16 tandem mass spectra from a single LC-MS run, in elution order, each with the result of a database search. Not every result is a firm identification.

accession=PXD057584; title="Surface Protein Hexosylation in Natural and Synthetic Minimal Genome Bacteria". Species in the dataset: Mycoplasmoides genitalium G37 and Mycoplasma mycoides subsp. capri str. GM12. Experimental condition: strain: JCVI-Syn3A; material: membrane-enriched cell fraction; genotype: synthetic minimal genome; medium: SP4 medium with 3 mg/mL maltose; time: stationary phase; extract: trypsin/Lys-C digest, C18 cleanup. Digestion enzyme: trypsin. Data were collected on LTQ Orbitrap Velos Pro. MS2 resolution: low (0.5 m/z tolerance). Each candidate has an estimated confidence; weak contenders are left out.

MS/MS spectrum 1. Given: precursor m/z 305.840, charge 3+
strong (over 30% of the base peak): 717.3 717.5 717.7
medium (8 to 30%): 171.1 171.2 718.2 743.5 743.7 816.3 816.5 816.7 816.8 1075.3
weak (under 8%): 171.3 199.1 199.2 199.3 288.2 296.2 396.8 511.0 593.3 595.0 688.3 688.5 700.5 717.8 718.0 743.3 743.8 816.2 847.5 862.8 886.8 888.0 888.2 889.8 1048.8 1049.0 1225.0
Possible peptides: not identified
Measured neutral mass: 914.498 Da

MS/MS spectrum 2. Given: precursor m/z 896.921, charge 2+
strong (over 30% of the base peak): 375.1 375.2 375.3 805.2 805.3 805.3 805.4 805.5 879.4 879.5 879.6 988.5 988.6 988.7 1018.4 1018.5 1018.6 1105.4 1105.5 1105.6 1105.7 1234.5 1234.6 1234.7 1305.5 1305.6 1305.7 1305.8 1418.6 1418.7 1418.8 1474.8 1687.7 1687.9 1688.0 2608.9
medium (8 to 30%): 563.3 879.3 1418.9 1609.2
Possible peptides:
* NFIIAQ(deam)SNVNQDEN(deam)GK (confidence 98%)
PTMs: deamidation on Q6 and deamidation on N14 | Explained intensity: 29% | Measured neutral mass: 1791.827 Da
Ion assignments: 375.2 (b3), 563.3 (y5), 805.3 (y7), 988.6 (b9), 1018.5 (y9), 1105.6 (y10), 1234.6 (y11), 1305.7 (y12), 1418.7 (y13), 1474.8 (b13)

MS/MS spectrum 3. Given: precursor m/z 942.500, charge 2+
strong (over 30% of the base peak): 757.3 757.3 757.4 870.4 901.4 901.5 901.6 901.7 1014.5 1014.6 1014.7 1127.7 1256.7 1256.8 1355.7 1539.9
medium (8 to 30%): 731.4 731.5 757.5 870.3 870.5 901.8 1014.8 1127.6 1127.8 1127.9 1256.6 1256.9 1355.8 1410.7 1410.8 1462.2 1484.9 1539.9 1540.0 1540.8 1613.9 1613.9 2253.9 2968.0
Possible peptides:
* (cam)-VNEEVEIIGLKEEPTK (confidence 50%)
* VNE(cam)EVEIIGLKEEPTK (confidence 5%)
* another sequence or form (confidence 45%)
The peaks do not settle the modification site.
Measured neutral mass: 1882.985 Da
Ion assignments under the best match: 731.5 (y6), 757.3 (b6), 870.4 (b7), 901.5 (y8), 1014.6 (y9), 1127.7 (y10), 1256.7 (y11), 1355.7 (y12), 1410.7 (b12), 1484.9 (y13), 1539.9 (b13), 1613.9 (y14)

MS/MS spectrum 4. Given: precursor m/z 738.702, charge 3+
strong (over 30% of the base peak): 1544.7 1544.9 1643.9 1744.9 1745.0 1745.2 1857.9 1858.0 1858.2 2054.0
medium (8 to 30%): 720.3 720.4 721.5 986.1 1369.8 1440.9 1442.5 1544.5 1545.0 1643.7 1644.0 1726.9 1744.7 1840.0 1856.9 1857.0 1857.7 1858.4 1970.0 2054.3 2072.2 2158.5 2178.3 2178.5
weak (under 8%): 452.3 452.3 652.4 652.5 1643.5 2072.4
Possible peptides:
* AATILTVSDN(deam)LNDHSNDLTAK (confidence 25%)
* AATILTVSDNLNDHSN(deam)DLTAK (confidence 10%)
* AATILTVSDNLN(deam)DHSNDLTAK (confidence 10%)
* another sequence or form (confidence 55%)
The peaks do not settle the modification site.
Measured neutral mass: 2213.084 Da
Ion assignments under the best match: 452.3 (b5-H2O), 652.5 (b7-H2O), 720.4 (y13-H2O++), 986.1 (y18++), 1440.9 (y13-NH3), 1544.9 (y14), 1643.9 (y15), 1726.9 (y16-H2O), 1745.0 (y16), 1840.0 (y17-H2O), 1858.0 (y17), 2072.2 (y19)

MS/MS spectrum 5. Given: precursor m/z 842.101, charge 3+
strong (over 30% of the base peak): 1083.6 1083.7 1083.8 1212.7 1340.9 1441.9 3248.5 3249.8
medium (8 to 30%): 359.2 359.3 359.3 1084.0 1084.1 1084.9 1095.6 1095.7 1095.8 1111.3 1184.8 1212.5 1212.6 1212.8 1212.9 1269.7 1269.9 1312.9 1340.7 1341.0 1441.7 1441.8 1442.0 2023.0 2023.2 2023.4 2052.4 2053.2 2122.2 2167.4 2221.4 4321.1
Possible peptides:
* (cam)-VEVVEENASVVGATPVSNDVLPSR (confidence 30%)
* another sequence or form (confidence 70%)
Measured neutral mass: 2523.281 Da
Ion assignments: 359.3 (y3), 1083.7 (y10), 1084.0 (b21++), 1095.7 (b10-H2O), 1111.3 (y22-H2O++), 1184.8 (y11 or y23++), 1212.7 (b11), 1269.9 (b12), 1312.9 (y13), 1340.9 (b13), 1441.9 (b14), 2023.2 (y20-H2O), 2122.2 (y21-H2O), 2221.4 (y22-H2O)

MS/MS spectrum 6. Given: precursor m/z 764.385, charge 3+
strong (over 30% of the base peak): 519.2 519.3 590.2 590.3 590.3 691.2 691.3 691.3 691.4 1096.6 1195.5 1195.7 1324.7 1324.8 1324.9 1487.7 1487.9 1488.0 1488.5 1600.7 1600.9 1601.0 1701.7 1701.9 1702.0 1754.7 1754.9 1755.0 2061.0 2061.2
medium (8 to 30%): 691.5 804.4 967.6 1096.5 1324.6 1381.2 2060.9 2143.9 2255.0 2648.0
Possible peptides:
* VIN(deam)GIIQNDQVEYLTADQEK (confidence 45%)
* VINGIIQNDQ(deam)VEYLTADQEK (confidence 25%)
* VINGIIQ(deam)NDQVEYLTADQEK (confidence 10%)
* VINGIIQN(deam)DQVEYLTADQEK (confidence 10%)
The peaks do not settle the modification site.
Measured neutral mass: 2290.133 Da
Ion assignments under the best match: 519.2 (y4), 590.3 (y5), 691.3 (y6), 804.4 (y7), 967.6 (y8), 1096.5 (y9 or b10), 1195.5 (y10 or b11), 1324.7 (b12), 1487.7 (b13), 1600.9 (b14), 1701.9 (b15), 2060.9 (y18-H2O)

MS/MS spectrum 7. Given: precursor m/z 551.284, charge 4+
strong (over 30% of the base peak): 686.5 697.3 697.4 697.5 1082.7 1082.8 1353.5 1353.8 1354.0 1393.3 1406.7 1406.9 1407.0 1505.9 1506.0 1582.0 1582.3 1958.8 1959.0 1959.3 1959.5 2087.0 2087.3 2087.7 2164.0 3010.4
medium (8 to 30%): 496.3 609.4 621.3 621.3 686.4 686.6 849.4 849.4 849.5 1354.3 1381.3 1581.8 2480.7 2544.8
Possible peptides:
* DKFDDIDIHIH(cam)VPEGAVPK (confidence 20%)
* DKFDDIDIH(cam)IHVPEGAVPK (confidence 15%)
* another sequence or form (confidence 65%)
The peaks do not settle the modification site.
Measured neutral mass: 2201.107 Da
Ion assignments under the best match: 621.3 (b5), 686.4 (b18+++), 697.3 (y7), 849.4 (b7), 1353.8 (y12), 1406.9 (b11), 1505.9 (b12), 1582.0 (y14), 1959.0 (y17 or b17), 2087.3 (y18)

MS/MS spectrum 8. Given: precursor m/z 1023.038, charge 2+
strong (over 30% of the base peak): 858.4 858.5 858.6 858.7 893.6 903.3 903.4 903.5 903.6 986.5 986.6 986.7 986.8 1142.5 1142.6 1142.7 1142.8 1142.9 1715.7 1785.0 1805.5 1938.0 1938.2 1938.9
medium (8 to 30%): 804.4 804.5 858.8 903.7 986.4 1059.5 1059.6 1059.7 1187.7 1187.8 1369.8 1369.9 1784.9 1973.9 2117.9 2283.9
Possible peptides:
* (cam)-NLDLYQVGVQPDGTVITR (confidence 30%)
* another sequence or form (confidence 70%)
Measured neutral mass: 2044.061 Da
Ion assignments: 804.4 (b6), 858.5 (y8), 903.5 (b7), 986.6 (y9), 1059.7 (b9), 1142.7 (y11), 1187.8 (b10), 1369.9 (y13)

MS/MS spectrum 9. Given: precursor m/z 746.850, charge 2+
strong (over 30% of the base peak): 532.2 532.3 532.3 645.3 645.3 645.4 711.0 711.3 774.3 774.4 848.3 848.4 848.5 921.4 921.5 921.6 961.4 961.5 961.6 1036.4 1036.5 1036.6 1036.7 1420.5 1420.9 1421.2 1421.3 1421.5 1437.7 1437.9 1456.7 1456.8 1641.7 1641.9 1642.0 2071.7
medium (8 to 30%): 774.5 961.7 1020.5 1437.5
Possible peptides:
* DDLLDFQ(deam)IDQNR (confidence 90%)
PTMs: deamidation on Q7 | Explained intensity: 21% | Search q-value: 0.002 | Measured neutral mass: 1491.685 Da
Ion assignments: 532.3 (y4), 645.3 (y5), 774.4 (y6), 848.4 (b7), 921.5 (y7), 961.5 (b8), 1036.5 (y8)

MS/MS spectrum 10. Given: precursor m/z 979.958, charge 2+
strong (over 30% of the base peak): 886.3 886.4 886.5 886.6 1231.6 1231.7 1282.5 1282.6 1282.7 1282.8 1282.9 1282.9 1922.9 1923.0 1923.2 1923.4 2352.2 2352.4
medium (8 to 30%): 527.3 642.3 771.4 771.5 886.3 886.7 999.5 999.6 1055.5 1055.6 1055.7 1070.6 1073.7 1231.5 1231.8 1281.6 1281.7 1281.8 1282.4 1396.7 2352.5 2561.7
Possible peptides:
* FTVNTNPN(deam)AIN(deam)GFSDAFK (confidence 75%)
* FTVNTN(deam)PNAIN(deam)GFSDAFK (confidence 10%)
* another sequence or form (confidence 15%)
The peaks do not settle the modification site.
Measured neutral mass: 1957.901 Da
Ion assignments under the best match: 642.3 (y12++), 771.5 (y7), 886.5 (y8), 999.5 (y9), 1055.6 (b10-H2O), 1070.6 (y10), 1073.7 (b10), 1282.7 (y12), 1396.7 (y13)

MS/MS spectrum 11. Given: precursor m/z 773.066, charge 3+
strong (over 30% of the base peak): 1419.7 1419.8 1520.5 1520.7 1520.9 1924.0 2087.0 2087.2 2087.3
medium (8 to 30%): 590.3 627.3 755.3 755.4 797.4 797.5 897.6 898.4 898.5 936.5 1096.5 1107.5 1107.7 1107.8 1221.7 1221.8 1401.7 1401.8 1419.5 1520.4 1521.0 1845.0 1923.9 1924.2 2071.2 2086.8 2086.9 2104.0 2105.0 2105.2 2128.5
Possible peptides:
* VLLEN(deam)NITPIIC(cam)C(cam)GETLQTK (confidence 40%)
* VLLENN(deam)ITPIIC(cam)C(cam)GETLQTK (confidence 25%)
* another sequence or form (confidence 35%)
The peaks do not settle the modification site.
Measured neutral mass: 2316.176 Da
Ion assignments under the best match: 590.3 (y5), 797.5 (b7), 898.5 (b8), 936.5 (y8), 1096.5 (y9), 1221.7 (b11), 1401.7 (y12-H2O), 1419.7 (y12), 1520.7 (y13), 1924.0 (b17-H2O), 2105.2 (y18)

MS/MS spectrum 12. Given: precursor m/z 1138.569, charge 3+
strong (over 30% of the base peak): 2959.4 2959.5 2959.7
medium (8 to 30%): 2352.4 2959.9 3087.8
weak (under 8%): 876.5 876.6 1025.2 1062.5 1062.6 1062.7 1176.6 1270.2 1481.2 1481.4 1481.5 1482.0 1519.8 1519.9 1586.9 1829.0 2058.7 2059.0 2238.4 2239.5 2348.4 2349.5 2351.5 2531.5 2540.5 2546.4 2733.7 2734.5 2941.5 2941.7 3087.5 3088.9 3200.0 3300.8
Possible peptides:
* LNVKPESVQAYVAGEHGDSSVAIWSQANIMGR (confidence 90%)
PTMs: none | Explained intensity: 42% | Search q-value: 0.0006 | Measured neutral mass: 3412.685 Da
Ion assignments: 876.5 (y8), 1062.6 (y9), 1176.6 (b23++), 1519.9 (y14), 1829.0 (y17), 2348.4 (y22), 2349.5 (y22 13C), 2352.4 (b23), 2941.5 (y28-H2O), 2959.5 (y28), 3087.8 (y29), 3088.9 (y29 13C), 3300.8 (y31)

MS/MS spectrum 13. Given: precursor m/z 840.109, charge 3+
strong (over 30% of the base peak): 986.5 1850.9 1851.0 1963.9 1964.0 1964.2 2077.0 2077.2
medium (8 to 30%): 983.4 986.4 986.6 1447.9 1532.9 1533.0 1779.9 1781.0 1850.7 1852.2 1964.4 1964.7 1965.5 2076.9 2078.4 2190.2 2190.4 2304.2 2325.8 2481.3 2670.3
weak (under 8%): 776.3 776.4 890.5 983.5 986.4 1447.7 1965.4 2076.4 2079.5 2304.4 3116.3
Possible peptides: unidentified
Measured neutral mass: 2517.305 Da

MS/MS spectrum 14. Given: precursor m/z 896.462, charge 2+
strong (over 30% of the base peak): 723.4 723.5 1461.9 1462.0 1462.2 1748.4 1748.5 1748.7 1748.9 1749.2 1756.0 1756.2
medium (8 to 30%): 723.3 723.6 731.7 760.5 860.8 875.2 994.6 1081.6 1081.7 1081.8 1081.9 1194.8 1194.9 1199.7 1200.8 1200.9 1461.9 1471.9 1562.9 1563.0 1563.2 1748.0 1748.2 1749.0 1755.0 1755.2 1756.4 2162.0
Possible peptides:
* NN(deam)TPGLLSSSIC(cam)LISSK (confidence 30%)
* N(deam)NTPGLLSSSIC(cam)LISSK (confidence 10%)
* another sequence or form (confidence 60%)
Measured neutral mass: 1790.909 Da
Ion assignments under the best match: 731.7 (y14++), 994.6 (y9), 1081.8 (y10), 1194.9 (y11), 1462.0 (y14), 1471.9 (b14), 1563.0 (y15)

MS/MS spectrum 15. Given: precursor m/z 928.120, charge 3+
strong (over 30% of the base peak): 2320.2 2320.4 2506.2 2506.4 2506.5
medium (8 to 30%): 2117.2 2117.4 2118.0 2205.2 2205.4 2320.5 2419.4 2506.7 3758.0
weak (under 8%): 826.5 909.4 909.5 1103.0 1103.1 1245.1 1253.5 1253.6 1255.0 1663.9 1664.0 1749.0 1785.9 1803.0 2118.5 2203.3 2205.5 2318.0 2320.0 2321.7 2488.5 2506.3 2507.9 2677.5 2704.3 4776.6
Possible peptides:
* YISVDSPDQ(deam)IDEPITHFYIVTNSK (confidence 45%)
* YISVDSPDQIDEPITHFYIVTN(deam)SK (confidence 10%)
* another sequence or form (confidence 45%)
The peaks do not settle the modification site.
Measured neutral mass: 2781.338 Da
Ion assignments under the best match: 1103.0 (y19++), 1253.5 (y22++), 1664.0 (y14), 2205.2 (y19), 2320.4 (y20), 2419.4 (y21), 2488.5 (y22-H2O), 2506.4 (y22)

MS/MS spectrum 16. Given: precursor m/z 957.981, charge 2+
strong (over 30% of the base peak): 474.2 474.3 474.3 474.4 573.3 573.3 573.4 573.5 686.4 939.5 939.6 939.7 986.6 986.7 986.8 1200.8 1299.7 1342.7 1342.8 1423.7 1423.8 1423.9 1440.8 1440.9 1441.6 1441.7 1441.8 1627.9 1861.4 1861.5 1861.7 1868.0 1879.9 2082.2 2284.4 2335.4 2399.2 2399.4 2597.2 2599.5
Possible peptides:
* ALEASDNN(deam)IDNAIVWLR (confidence 45%)
* ALEASDN(deam)NIDNAIVWLR (confidence 35%)
* another sequence or form (confidence 20%)
The peaks do not settle the modification site.
Measured neutral mass: 1913.947 Da
Ion assignments under the best match: 474.3 (y3), 573.3 (y4), 686.4 (y5), 986.7 (y8), 1342.7 (b13), 1423.8 (b14-H2O), 1441.7 (b14), 1627.9 (b15)